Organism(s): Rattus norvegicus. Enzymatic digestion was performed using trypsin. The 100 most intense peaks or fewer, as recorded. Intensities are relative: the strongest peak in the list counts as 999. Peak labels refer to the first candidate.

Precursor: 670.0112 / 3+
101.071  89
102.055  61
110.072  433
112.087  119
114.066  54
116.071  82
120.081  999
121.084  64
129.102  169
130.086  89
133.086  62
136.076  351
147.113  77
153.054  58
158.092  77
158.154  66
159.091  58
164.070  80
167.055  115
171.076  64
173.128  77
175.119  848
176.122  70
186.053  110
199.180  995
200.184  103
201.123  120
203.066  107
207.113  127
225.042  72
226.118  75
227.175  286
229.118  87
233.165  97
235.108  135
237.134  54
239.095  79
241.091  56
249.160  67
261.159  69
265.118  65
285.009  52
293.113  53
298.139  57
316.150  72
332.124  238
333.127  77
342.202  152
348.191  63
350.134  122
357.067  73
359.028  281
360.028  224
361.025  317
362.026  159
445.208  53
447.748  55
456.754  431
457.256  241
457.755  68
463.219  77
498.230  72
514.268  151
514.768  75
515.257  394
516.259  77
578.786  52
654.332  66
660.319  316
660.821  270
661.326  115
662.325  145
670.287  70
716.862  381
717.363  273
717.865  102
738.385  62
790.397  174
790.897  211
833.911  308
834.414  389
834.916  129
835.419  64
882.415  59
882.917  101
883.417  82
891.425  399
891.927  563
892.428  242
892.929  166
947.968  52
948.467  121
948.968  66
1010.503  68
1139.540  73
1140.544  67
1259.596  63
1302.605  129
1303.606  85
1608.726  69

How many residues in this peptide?
Length: 16 residues.

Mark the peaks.
- 175.12: y(1) +R
- 515.26: y(4) +PQD
- 456.75: y(7)^2+ +QIR
- 514.27: y(8)^2+ +D
- 578.79: y(9)^2+ +E
- 660.32: y(10)^2+ +Y
- 716.86: y(11)^2+ +I
- 790.40: y(12)^2+ +F
- 833.91: y(13)^2+ +S
- 891.43: y(14)^2+ +D
- 947.97: y(15)^2+ +L
- 227.18: b(2) +LL
- 342.20: b(3) +D
- 158.09: y(1)-NH3
- 498.23: y(4)-NH3
- 654.33: y(5)-NH3
- 447.75: y(7)-H2O^2+
- 1010.50: y(8)-NH3
- 1139.54: y(9)-NH3
- 1302.61: y(10)-NH3
- 882.42: y(14)-H2O^2+
- 882.92: y(14)-NH3^2+
- 738.39: b(12)-H2O^2+
- 199.18: a(2)
- 201.12: internal LD-CO
- 203.07: internal DS
- 207.11: internal SF-CO
- 226.12: internal PQ
- 229.12: internal LD
- 233.17: internal FI-CO
- 235.11: internal SF
- 261.16: internal FI
- 265.12: internal YE-CO
- 293.11: internal YE
- 298.14: internal LDS-H2O
- 316.15: internal LDS
- 332.12: internal DSF-H2O
- 348.19: internal SFI
- 350.13: internal DSF
- 463.22: internal LDSF
- 101.07: Imm-Q
- 102.06: Imm-E
- 112.09: Imm-R-NH3
- 120.08: Imm-F
- 136.08: Imm-Y
- 121.08: Imm-F 13C
- 176.12: y(1) 13C
- 200.18: a(2) 13C
- 333.13: internal DSF-H2O 13C
- 457.26: y(7)^2+ 13C
- 457.76: y(7)^2+ 13C2
- 514.77: y(8)^2+ 13C
- 516.26: y(4) 13C
- 660.82: y(10)^2+ 13C
- 661.33: y(10)^2+ 13C2
- 717.36: y(11)^2+ 13C
- 717.87: y(11)^2+ 13C2
- 790.90: y(12)^2+ 13C
- 834.41: y(13)^2+ 13C
- 834.92: y(13)^2+ 13C2
- 835.42: y(13)^2+ 13C3
- 883.42: y(14)-NH3^2+ 13C
- 891.93: y(14)^2+ 13C
- 892.43: y(14)^2+ 13C2
- 892.93: y(14)^2+ 13C3
- 1140.54: y(9)-NH3 13C
- 1303.61: y(10)-NH3 13C

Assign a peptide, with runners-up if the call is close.
LLDSFIYEDQIRPQDR
Chance of being right: 99%